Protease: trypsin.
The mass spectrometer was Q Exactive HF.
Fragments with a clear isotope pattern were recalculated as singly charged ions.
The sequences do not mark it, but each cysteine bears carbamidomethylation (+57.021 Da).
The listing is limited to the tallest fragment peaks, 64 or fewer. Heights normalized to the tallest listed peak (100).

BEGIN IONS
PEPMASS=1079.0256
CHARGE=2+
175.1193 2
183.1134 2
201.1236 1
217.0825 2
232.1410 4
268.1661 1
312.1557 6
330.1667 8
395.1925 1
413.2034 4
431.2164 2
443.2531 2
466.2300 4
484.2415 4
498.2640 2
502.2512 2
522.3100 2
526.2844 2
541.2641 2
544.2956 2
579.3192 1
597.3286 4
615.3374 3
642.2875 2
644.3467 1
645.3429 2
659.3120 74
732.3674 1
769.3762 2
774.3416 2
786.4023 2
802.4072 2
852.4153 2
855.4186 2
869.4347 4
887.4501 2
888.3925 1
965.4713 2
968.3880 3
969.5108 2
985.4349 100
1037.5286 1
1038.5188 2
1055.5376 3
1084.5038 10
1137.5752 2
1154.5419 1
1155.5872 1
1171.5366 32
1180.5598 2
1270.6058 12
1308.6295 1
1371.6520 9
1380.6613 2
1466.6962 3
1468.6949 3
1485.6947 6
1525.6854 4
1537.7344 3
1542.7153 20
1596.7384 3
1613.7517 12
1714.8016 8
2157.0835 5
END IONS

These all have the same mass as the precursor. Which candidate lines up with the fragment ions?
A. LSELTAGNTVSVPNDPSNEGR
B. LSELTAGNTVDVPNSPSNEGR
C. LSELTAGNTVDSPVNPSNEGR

Select A (LSELTAGNTVSVPNDPSNEGR). Number of matched b and y ions: 20 for A, 17 for B and 17 for C.

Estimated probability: 99%
Assigned peaks: y(1) (175.1193), y(2) (232.1410), y(6) (659.3120), y(7) (774.3416), y(9) (985.4349), y(10) (1084.5038), y(11) (1171.5366), y(12) (1270.6058), y(13) (1371.6520), y(14) (1485.6947), y(15) (1542.7153), y(16) (1613.7517), y(17) (1714.8016), b(2) (201.1236), b(3) (330.1667), b(4) (443.2531), b(5) (544.2956), b(6) (615.3374), b(8) (786.4023), b(9) (887.4501), y(6)-NH3 (642.2875), y(15)-NH3 (1525.6854), y(16)-NH3 (1596.7384), b(2)-H2O (183.1134), b(3)-H2O (312.1557), b(5)-H2O (526.2844), b(6)-H2O (597.3286), b(8)-NH3 (769.3762), b(9)-H2O (869.4347), b(11)-H2O (1055.5376), b(12)-NH3 (1155.5872), internal SE (217.0825), internal SELT (431.2164)